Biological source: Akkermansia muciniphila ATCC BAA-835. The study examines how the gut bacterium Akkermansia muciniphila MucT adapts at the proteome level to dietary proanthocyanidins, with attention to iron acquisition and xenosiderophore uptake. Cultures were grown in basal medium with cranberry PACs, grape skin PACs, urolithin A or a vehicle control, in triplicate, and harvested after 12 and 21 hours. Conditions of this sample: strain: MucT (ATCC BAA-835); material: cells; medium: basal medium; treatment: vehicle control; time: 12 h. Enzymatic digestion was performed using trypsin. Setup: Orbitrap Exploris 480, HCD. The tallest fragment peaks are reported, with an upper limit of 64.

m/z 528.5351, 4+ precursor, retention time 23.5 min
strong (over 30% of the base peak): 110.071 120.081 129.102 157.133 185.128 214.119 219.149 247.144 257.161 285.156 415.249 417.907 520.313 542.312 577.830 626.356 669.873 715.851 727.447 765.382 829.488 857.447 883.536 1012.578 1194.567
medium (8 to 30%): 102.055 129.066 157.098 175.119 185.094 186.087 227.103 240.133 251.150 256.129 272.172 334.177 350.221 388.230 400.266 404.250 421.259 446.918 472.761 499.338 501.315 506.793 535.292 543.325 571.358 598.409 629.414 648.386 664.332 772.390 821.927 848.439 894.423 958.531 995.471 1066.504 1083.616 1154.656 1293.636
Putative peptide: LAGGVAVIHVGAATETEMKEK
Chance of being right: 0.99
Not ruled out: n/a
Molecular formula: C91H155N25O30S
Calculated mass: 2110.1092 Da
Precursor error: +1.0 ppm
Bonds covered: 14 of 20
Protein: Chaperonin GroEL (groEL, B2UKV8)
Position in protein: 371-391
Observed mass: 2110.111 Da
Ions assigned:
102.06: imm. E
110.07: imm. H
129.10: y1-H2O
157.13: a2
185.13: b2
186.09: int. AGG
214.12: int. GGV
285.16: int. AGGV
350.22: int. VIH
404.25: y3
421.26: int. AVIH
535.29: y4
664.33: y5
715.85: y13 2+
765.38: y6
772.39: y14 2+
821.93: y15 2+
848.44: y16-H2O 2+
857.45: y16 2+
894.42: y7
995.47: y8
1066.50: y9
1194.57: y11
1293.64: y12
Probable second peptide in the scan: FVSPAAEGVEVVKPR (3+, m/z 528.96): y1 175.12, b2 247.14, y2 272.17, b3 334.18, y3 400.27, y4 499.34, y6 727.45, y8 883.54, y9 1012.58, y10 1083.62, y11 1154.66